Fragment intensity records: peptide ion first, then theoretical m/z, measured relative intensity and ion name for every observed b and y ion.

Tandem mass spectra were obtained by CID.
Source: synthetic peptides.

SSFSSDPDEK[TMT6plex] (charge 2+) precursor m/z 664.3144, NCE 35
322.1397	36	b3
376.2757	91	y1
409.1718	54	b4
460.2321	54	y6^2
496.2038	18	b5
503.7482	54	y7^2
505.3183	73	y2
577.2823	218	y8^2
611.2308	418	b6
620.3453	91	y3
717.3980	999	y4
823.3104	18	b8
832.4250	236	y5
919.4570	164	y6
952.3530	54	b9
1006.4890	91	y7
1153.5575	91	y8

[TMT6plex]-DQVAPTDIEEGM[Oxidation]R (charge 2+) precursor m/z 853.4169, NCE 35
345.1971	250	b1
473.2557	250	b2
572.3242	416	b3
643.3613	666	b4
750.3451	416	y6
956.4886	999	b7
1063.4724	250	y9
1069.5728	83	b8
1134.5095	250	y10
1198.6154	250	b9
1327.6578	250	b10

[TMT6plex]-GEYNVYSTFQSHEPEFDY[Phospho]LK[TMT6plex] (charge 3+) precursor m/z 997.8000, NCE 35
376.2757	120	y1
416.2343	20	b2
489.3598	40	y2
497.7460	10	y5^2
562.2673	10	y6^2
579.2976	10	b3
610.7937	30	y7^2
675.3150	20	y8^2
693.3405	50	b4
732.3895	160	y3
743.8445	70	y9^2
787.3605	80	y10^2
792.4089	120	b5
821.8886	150	b12^2
847.4164	70	y4
851.3898	30	y11^2
886.4099	999	b13^2
924.9240	130	y12^2
934.9363	220	b14^2
955.4723	210	b6
975.4478	340	y13^2
1018.9639	40	y14^2
1042.5043	110	b7
1072.9918	30	b16^2
1100.4955	70	y15^2
1123.5275	40	y6
1130.5052	160	b17^2
1143.5520	60	b8
1150.0297	40	y16^2
1207.0511	20	y17^2
1220.5802	629	y7
1252.0200	30	b18^2
1288.5829	70	y18^2
1290.6204	40	b9
1308.5621	80	b19^2
1418.6790	140	b10
1486.6816	20	y9
1505.7109	80	b11
1573.7137	20	y10
1642.7699	20	b12
1771.8125	30	b13

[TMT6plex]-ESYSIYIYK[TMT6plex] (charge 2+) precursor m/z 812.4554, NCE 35
359.2128	220	b1
376.2757	589	y1
446.2448	190	b2
539.3391	999	y2
589.8365	30	y7^2
609.3082	260	b3
652.4232	509	y3
696.3402	619	b4
815.4865	70	y4
928.5705	250	y5
972.4876	659	b6
1015.6025	440	y6
1085.5717	529	b7
1178.6659	170	y7
1248.6350	280	b8
1265.6979	400	y8

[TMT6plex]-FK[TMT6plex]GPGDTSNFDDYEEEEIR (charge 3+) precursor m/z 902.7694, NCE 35
288.2030	40	y2
367.7519	10	b2^2
377.2386	30	b1
396.2626	10	b3^2
402.6903	20	y6^2
417.2456	30	y3
473.2997	120	b5^2
484.2220	30	y7^2
530.8132	420	b6^2
541.7355	10	y8^2
546.2882	90	y4
581.3370	50	b7^2
599.2490	10	y9^2
624.8531	50	b8^2
672.7831	60	y10^2
675.3308	60	y5
681.8745	80	b9^2
729.8046	30	y11^2
734.4965	30	b2
755.4088	110	b10^2
773.3206	50	y12^2
791.5180	30	b3
804.3734	60	y6
812.9222	240	b11^2
823.8445	50	y13^2
870.4357	999	b12^2
881.3579	819	y14^2
888.5707	50	b4
945.5922	20	b5
951.9673	40	b13^2
967.4367	160	y7
986.9058	10	y17^2
1016.4886	110	b14^2
1060.6191	50	b6
1081.0099	70	b15^2
1082.4636	180	y8
1145.5312	50	b16^2
1161.6669	40	b7
1165.5347	70	y18^2
1197.4906	50	y9
1210.0525	180	b17^2
1248.6989	10	b8
1266.5946	110	b18^2
1344.5590	40	y10
1458.6019	30	y11
1545.6340	20	y12
1646.6816	210	y13

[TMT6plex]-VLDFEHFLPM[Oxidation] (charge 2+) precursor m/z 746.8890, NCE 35
263.1060	480	y2
329.2386	20	b1
376.1901	120	y3
442.3227	20	b2
485.7634	819	b6^2
523.2585	20	y4
557.3496	240	b3
559.2976	999	b7^2
615.8397	719	b8^2
660.3174	40	y5
664.3660	70	b9^2
704.4180	30	b4
789.3600	10	y6
833.4606	320	b5
936.4284	80	y7
970.5195	290	b6
1117.5880	559	b7
1164.5394	20	y9
1230.6720	709	b8

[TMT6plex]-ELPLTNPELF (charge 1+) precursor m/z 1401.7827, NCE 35
472.2969	250	b2
505.2657	30	y4
569.3496	60	b3
682.4337	260	b4
783.4814	320	b5
897.5243	999	b6
930.4931	270	y8
994.5771	50	b7
1043.5771	150	y9
1123.6196	529	b8
1236.7037	899	b9

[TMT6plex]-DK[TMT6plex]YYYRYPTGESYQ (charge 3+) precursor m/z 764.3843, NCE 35
310.1397	70	y2
345.1971	90	b1
351.7312	40	b2^2
433.2628	50	b3^2
514.7945	70	b4^2
583.2358	20	y5
596.3262	40	b5^2
632.2856	549	y10^2
674.3767	170	b6^2
684.2835	10	y6
702.4550	10	b2
755.9084	10	b7^2
781.3363	50	y7
854.9586	120	b9^2
865.5184	20	b3
883.4693	70	b10^2
944.3996	40	y8
947.9906	460	b11^2
973.9779	180	y13^2
991.5067	559	b12^2
1028.5817	20	b4
1073.0383	999	b13^2
1100.5007	30	y9
1191.6450	20	b5
1263.5641	50	y10
1426.6273	20	y11
1589.6907	10	y12

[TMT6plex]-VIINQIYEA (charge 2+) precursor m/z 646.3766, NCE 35
219.0975	74	y2
329.2386	19	b1
382.1609	259	y3
442.3227	74	b2
495.2449	55	y4
555.4067	130	b3
623.3035	37	y5
669.4497	37	b4
737.3464	74	y6
797.5082	259	b5
850.4305	19	y7
910.5923	999	b6
1073.6556	462	b7

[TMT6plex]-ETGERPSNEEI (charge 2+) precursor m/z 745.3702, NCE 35
359.2128	90	b1
401.7165	40	b5^2
460.2605	40	b2
493.7589	20	b7^2
517.2819	30	b3
550.7803	50	b8^2
615.3016	250	b9^2
646.3245	170	b4
679.8229	390	b10^2
688.3148	999	y6
802.4257	130	b5
844.4159	120	y7
973.4585	10	y8
1030.4800	60	y9
1131.5277	130	y10
1229.5959	10	b9

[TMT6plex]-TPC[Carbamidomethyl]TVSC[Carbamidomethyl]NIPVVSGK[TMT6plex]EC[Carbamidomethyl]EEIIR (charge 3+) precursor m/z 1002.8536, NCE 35
330.1898	20	y5^2
331.2179	60	b1
401.2871	20	y3
428.2707	100	b2
530.3297	70	y4
588.3013	40	b3
653.3553	10	y8^2
659.3723	30	y5
681.8661	70	y9^2
689.3490	140	b4
725.3821	130	y10^2
774.9163	130	y11^2
788.4174	190	b5
819.4029	140	y6
824.4505	80	y12^2
872.9769	999	y13^2
875.4494	90	b6
929.5189	480	y14^2
948.4455	100	y7
986.5404	90	y15^2
1030.0576	30	b15^2
1035.4801	50	b7
1066.5557	40	y16^2
1094.5790	60	b16^2
1110.0717	150	y17^2
1149.5229	180	b8
1159.6060	50	y18^2
1174.5942	20	b17^2
1210.1298	20	y19^2
1239.1156	110	b18^2
1262.6071	220	b9
1290.1451	60	y20^2
1303.6368	190	b19^2
1305.7034	30	y8
1338.6715	849	y21^2
1359.6598	10	b10
1360.1790	60	b20^2
1362.7249	80	y9
1416.7209	200	b21^2
1449.7568	150	y10
1458.7283	50	b11
1548.8253	40	y11
1557.7966	20	b12
1644.8287	20	b13
1647.8937	30	y12
1744.9465	230	y13
1858.0305	10	y14